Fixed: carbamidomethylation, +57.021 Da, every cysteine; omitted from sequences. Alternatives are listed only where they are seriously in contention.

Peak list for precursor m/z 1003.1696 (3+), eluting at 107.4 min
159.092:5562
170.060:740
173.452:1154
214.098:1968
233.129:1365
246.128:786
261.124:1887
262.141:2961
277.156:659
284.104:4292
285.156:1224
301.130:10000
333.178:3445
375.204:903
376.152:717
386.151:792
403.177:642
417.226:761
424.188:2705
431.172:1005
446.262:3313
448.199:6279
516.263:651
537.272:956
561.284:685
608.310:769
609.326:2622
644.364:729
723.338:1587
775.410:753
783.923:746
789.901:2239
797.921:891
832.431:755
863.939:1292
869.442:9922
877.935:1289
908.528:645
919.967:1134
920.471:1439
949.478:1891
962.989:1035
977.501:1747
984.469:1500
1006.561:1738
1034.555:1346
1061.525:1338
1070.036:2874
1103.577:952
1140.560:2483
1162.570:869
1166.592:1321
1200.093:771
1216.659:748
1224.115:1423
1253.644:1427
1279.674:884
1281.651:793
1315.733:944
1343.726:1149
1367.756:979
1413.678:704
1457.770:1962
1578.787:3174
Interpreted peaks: 262.141 y(2) +DK | 333.178 y(3) +A | 446.262 y(4) +L | 609.326 y(5) +Y | 869.442 y(7) +PY | 984.469 y(8) +D | 1140.560 y(10) +GV | 1253.644 y(11) +I | 1413.678 y(12) +C | 1224.115 y(22)^2 | 301.130 b(2) +WN | 448.199 b(3) +F | 561.284 b(4) +L | 977.501 b(7) +PYR | 1343.726 b(11) | 1457.770 b(13) +GG | 797.921 b(14)^2 +H | 877.935 b(15)^2 +C | 962.989 b(17)^2 +IG | 1070.036 b(19)^2 +VD | 1200.093 b(21)^2 +PY | 1166.592 y(21)-H2O^2 | 284.104 b(2)-NH3 | 431.172 b(3)-NH3 | 1061.525 b(19)-NH3^2 | 1315.733 a(11) | 233.129 internal PY-CO | 261.124 internal PY | 277.156 internal YL | 375.204 internal NFL | 376.152 internal DPY | 417.226 internal PYR | 424.188 internal PYY | 537.272 internal PYYL | 608.310 internal PYYLA | 723.338 internal PYYLAD | 159.092 W immonium
Sequences that fit: {"WNFLPYRPGLVGGHCIGVDPYYLADK": "near certain"}
Modifications: only the fixed ones
Chemical formula: C142H203N35O36S
Monoisotopic mass: 3006.4851 Da
Mass error: +0.6 ppm
Protein: Nucleotide sugar dehydrogenase (wbtE, D5RFH2)
Location: 246-271
Protein's organism: Fusobacterium nucleatum
Stretches of unproven order: W1-N2, P5-R7, P8-V11, P20-Y21, D25-K26

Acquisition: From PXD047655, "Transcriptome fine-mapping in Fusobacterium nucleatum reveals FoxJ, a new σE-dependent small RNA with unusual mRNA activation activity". Material from Fusobacterium nucleatum subsp. nucleatum ATCC 23726 was analysed. The peptides come from proteins digested with trypsin. The instrument was Orbitrap Fusion, and the fragmentation method was HCD.